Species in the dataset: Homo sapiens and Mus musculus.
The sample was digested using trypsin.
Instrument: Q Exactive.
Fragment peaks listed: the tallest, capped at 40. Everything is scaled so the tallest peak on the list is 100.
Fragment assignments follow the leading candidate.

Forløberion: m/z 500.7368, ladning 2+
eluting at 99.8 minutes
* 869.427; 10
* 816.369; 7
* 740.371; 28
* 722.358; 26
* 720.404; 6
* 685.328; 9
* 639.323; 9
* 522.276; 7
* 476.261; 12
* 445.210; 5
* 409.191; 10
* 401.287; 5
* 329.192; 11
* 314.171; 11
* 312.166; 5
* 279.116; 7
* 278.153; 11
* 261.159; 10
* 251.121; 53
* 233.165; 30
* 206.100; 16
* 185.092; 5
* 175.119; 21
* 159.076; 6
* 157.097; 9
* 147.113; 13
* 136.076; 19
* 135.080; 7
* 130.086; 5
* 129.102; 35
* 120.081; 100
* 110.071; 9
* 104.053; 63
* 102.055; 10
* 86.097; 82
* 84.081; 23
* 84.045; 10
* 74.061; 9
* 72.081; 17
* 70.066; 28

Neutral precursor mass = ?
999.459 Da, which is the difference m/z − 1.00728 multiplied by 2.

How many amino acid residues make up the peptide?
It contains 8 residues.

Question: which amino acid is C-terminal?
Residue: lysine (K).

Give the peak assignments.
  120.081 imm(F)
  86.097 imm(L/I)
  104.053 imm(M)
  251.121 a2
  129.102 y1-H2O
  722.358 y6
  84.081 imm(K-NH3)
  147.113 y1
  314.171 internal-AEI
  278.153 y2
  869.427 y7
  102.055 imm(E)
  84.045 imm(E-H2O)
  409.191 y3
  522.276 y4
  279.116 b2
  130.086 y1-NH3
  445.210 internal-AEIM

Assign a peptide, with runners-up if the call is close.
MFAEIMMK, 99%

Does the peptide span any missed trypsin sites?
None.

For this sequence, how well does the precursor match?
The m/z should be 500.7369 in theory, so the error is -0.1 ppm.